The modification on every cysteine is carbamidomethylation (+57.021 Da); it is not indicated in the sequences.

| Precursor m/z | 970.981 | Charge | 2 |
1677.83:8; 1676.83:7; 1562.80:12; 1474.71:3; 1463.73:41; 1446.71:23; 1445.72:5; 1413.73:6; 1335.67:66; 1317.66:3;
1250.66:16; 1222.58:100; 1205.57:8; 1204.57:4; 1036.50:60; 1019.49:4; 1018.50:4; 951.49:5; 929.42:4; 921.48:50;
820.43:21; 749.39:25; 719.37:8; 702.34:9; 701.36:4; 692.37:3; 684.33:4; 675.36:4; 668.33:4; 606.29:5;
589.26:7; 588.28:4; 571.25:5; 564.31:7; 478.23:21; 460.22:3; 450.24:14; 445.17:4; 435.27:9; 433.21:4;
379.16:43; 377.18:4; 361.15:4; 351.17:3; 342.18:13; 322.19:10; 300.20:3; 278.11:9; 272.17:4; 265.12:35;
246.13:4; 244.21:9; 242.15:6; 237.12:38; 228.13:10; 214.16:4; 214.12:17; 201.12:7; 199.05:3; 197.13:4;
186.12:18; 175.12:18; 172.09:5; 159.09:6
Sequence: TYNVQLWDTAGQEIFR
Confidence in the match: 0.99
Theoretical neutral mass: 1939.9428 Da
Explained intensity: 88%
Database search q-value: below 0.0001
Peak labels:
- immonium W, 159.09
- y1, 175.12
- int NV-CO, 186.12
- int NV, 214.12
- int QL-CO, 214.16
- int VQ, 228.13
- a2, 237.12
- int QL, 242.15
- b2, 265.12
- int YN, 278.11
- y2, 322.19
- int NVQ, 342.18
- a3, 351.17
- b3-H2O, 361.15
- int YNV, 377.18
- b3, 379.16
- y3, 435.27
- a4, 450.24
- b4-H2O, 460.22
- b4, 478.23
- y4, 564.31
- b5-H2O, 588.28
- b5-NH3, 589.26
- b5, 606.29
- y5, 692.37
- b6-H2O, 701.36
- b6-NH3, 702.34
- b6, 719.37
- y6, 749.39
- y7, 820.43
- y8, 921.48
- y9-H2O, 1018.50
- y9, 1036.50
- y10-H2O, 1204.57
- y10-NH3, 1205.57
- y10, 1222.58
- y11-H2O, 1317.66
- y11, 1335.67
- y12-H2O, 1445.72
- y12-NH3, 1446.71
- y12, 1463.73
- y13, 1562.80
- y14, 1676.83
- y14 iso1, 1677.83

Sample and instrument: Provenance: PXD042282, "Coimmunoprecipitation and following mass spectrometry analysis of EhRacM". The sample was obtained from Entamoeba histolytica HM-1:IMSS. Experimental condition: strain: HM-1:IMSS; material: trophozoites; genotype: HA-EhRacM overexpression; treatment: DSP crosslinking; medium: BIS medium; extract: anti-HA co-immunoprecipitation eluate. enzyme=trypsin. The instrument used was Orbitrap Fusion Lumos.